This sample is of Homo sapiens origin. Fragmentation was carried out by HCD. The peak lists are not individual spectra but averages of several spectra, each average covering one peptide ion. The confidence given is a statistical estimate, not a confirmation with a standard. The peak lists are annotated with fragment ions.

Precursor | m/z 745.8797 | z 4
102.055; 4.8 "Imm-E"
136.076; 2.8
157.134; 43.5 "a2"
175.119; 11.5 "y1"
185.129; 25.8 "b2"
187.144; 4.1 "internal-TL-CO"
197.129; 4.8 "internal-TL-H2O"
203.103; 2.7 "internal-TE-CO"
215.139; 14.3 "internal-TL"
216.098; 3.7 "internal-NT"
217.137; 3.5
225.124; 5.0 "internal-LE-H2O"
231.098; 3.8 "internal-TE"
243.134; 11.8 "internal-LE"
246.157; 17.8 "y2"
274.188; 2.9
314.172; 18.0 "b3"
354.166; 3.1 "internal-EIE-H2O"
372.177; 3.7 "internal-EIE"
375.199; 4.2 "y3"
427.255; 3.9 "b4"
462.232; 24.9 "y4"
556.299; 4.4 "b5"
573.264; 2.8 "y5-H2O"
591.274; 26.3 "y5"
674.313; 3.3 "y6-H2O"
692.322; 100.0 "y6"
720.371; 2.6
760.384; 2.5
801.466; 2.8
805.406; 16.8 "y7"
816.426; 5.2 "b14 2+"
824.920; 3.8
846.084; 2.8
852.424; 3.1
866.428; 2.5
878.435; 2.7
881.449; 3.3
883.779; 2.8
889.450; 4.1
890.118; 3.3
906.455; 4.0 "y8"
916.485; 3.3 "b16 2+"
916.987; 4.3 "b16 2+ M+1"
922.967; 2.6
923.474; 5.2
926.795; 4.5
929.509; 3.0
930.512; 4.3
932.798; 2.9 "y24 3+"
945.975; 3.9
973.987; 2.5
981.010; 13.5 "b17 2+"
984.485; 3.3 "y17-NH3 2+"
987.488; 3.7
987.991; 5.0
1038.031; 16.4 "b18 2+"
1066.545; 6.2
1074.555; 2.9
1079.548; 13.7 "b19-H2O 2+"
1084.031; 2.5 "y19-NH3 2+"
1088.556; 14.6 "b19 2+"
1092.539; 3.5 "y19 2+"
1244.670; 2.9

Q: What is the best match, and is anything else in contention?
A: ALEIELQAQHNLRDSLENTLTESEAR
Confidence: 99%

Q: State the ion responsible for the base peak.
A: Peak m/z 692.322 -> y6: the last 6 residues (TESEAR), charge 1+.

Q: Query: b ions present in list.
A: b2, b3, b4, b5, b14, b16, b17, b18 and b19.

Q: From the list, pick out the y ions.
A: y1, y2, y3, y4, y5, y6, y7, y8, y19 and y24.